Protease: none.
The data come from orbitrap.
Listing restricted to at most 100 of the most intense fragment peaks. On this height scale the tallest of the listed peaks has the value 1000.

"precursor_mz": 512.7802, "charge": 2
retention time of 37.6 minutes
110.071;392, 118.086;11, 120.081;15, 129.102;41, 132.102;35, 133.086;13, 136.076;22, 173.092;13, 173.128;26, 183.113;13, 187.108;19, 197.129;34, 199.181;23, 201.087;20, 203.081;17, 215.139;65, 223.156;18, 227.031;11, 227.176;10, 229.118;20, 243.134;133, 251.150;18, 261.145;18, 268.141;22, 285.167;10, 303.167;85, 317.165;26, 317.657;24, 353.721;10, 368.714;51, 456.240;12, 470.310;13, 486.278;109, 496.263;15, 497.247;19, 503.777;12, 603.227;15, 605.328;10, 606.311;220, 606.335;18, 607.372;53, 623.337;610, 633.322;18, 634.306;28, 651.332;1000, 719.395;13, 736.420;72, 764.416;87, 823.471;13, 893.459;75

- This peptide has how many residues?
  Residue count: 9.

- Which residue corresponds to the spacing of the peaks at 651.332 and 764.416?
  Taking the difference yields 113.084, in agreement with leucine or isoleucine (L/I), residue mass 113.084.

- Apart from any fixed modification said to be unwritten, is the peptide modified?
  Nope.

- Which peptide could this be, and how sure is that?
  QRTGAHLEL, 99%

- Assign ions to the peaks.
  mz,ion
110.071,H immonium
132.102,y1
223.156,HL-CO internal
243.134,y2-H2O
251.150,HL internal
261.145,y2
268.141,b2-NH3
285.167,b2
317.165,b6-H2O++
317.657,b6-NH3++
496.263,b5-H2O
497.247,b5-NH3
503.777,parent-H2O++
623.337,a6
633.322,b6-H2O
634.306,b6-NH3
651.332,b6
736.420,a7
764.416,b7
893.459,b8

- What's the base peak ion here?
  The annotation at m/z 651.332 is b6, which stands for the first 6 residues (QRTGAH), charge 1+.

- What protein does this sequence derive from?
  Vigilin (HDLBP, Q00341), residues 109 to 117.